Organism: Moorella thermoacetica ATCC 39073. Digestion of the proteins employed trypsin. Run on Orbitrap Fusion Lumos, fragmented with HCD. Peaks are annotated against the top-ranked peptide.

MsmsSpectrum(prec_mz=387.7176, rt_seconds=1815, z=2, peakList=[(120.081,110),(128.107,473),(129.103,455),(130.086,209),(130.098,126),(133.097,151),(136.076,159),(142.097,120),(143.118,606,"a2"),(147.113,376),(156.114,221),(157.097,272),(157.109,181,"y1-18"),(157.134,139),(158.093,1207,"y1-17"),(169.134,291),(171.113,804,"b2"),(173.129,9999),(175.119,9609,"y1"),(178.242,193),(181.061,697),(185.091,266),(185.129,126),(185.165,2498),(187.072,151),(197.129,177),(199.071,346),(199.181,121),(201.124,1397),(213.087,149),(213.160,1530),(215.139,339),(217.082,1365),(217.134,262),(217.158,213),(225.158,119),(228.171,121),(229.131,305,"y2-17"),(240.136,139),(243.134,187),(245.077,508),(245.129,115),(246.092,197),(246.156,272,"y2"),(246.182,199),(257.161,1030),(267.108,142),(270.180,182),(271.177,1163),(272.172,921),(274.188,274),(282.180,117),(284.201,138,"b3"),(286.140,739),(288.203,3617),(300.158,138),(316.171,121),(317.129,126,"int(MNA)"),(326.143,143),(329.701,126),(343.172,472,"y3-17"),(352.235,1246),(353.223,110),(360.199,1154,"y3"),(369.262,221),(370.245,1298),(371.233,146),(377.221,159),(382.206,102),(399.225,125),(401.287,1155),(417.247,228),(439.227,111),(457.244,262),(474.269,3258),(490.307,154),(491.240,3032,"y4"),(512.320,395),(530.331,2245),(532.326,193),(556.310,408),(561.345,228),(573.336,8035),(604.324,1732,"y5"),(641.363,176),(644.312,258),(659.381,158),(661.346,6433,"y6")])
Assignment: LGLMNAR [secure]
Modified residues: none | Calculated monoisotopic mass: 773.4218 Da | Precursor mass error: -1.5 ppm | Matched intensity: 33% | Cleavages seen: 6 of 6 | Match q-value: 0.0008 | Measured neutral mass: 773.421 Da | Order not shown by the fragments: none